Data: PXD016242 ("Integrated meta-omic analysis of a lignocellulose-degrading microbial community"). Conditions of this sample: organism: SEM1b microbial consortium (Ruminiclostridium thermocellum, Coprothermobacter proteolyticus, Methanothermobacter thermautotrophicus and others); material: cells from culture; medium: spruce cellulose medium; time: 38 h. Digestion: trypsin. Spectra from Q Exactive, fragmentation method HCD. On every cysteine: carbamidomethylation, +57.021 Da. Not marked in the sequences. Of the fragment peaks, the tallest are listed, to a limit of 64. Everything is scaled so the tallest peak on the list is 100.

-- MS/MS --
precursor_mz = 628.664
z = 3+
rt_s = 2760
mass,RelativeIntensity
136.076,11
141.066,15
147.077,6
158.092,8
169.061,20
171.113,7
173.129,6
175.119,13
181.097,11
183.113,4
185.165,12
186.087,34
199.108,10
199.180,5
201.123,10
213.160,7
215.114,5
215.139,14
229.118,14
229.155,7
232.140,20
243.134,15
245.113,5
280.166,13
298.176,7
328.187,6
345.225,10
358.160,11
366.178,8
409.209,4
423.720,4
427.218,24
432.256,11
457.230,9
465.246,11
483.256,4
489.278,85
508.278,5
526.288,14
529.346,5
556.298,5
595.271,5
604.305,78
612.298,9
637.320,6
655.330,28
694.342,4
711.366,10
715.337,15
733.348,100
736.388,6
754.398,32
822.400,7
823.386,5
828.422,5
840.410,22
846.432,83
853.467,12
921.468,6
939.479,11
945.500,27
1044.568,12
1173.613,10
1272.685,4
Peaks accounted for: no assignments
Possible sequences: no reliable match
Precursor neutral mass: 1882.970 Da